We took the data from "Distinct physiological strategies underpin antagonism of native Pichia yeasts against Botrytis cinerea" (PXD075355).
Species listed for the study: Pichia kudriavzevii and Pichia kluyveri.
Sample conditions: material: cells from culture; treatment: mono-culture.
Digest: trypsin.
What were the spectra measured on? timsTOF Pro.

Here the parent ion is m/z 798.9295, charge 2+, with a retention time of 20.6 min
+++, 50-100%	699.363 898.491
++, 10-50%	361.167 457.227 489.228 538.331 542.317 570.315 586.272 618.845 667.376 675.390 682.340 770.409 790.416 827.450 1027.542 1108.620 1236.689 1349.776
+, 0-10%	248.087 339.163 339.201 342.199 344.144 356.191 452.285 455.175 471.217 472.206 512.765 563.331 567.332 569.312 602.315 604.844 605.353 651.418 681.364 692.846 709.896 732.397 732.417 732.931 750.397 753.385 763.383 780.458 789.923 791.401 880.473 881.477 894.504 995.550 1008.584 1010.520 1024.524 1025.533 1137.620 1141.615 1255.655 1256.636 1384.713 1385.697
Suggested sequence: VIEDLEKAPLQIND
How sure: confident
Alternatives: n/a
Elemental formula: C70H117N17O25
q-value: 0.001
Organism: Pichia kluyveri
Stretches of unproven order: V1-I2
Fragment annotation:
898.491 b8
699.363 b6
618.845 b11^2
1236.689 b11
570.315 b5
770.409 y7
489.228 y4
457.227 b4
1108.620 b10
827.450 b7
1349.776 b12
682.340 y6-NH3
1027.542 y9
675.390 b12^2
542.317 a5
790.416 parent-NH3^2
361.167 y3
1255.655 y11
344.144 y3-NH3
753.385 y7-NH3
248.087 y2
342.199 b3
881.477 b8-NH3
472.206 y4-NH3
995.550 b9
1010.520 y9-NH3
789.923 parent-H2O^2
452.285 internal PLQI
471.217 y4-H2O
602.315 y5
1384.713 y12
880.473 b8-H2O
732.417 b13^2
339.201 internal PLQ
692.846 y12^2
356.191 internal QIN
681.364 y6-H2O